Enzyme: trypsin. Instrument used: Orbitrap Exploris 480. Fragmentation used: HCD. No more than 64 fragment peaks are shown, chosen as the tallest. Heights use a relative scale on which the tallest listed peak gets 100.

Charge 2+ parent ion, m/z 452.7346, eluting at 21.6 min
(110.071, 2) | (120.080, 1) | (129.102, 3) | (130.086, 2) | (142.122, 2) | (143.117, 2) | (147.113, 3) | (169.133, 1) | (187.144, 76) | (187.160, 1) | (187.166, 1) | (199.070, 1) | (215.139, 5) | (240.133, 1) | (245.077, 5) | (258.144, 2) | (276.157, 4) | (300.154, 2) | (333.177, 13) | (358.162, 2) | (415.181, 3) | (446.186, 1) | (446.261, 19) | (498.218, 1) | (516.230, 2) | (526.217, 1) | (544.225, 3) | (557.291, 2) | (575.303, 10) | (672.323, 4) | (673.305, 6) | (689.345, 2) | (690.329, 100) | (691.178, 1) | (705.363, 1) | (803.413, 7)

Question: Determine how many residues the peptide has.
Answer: Peptide length = 8 residues.

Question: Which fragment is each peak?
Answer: 690.33 is y6 | 187.14 is a2 | 446.26 is y4 | 333.18 is y3 | 575.30 is y5 | 803.41 is y7 | 673.31 is y6-NH3 | 215.14 is b2 | 245.08 is int. N(+0.98)E | 672.32 is y6-H2O | 276.16 is y2 | 129.10 is y1-H2O | 415.18 is int. N(+0.98)ELG | 147.11 is y1 | 557.29 is y5-H2O | 358.16 is int. IN(+0.98)E | 258.14 is y2-H2O | 130.09 is y1-NH3 | 300.15 is int. ELG

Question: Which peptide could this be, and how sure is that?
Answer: TIN(+0.98)ELGEK (99%)

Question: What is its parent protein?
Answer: Dihydrolipoyllysine-residue succinyltransferase component of 2-oxoglutarate dehydrogenase complex, mitochondrial (Dlst, Q01205), residues 347 to 354.

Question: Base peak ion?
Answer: mz=690.329; ion=y6; description=the last 6 residues (NELGEK), charge 1+

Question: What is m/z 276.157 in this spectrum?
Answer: m/z 276.157 represents y2, namely the last 2 residues (EK), charge 1+.

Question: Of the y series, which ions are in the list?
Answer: y1, y2, y3, y4, y5, y6 and y7.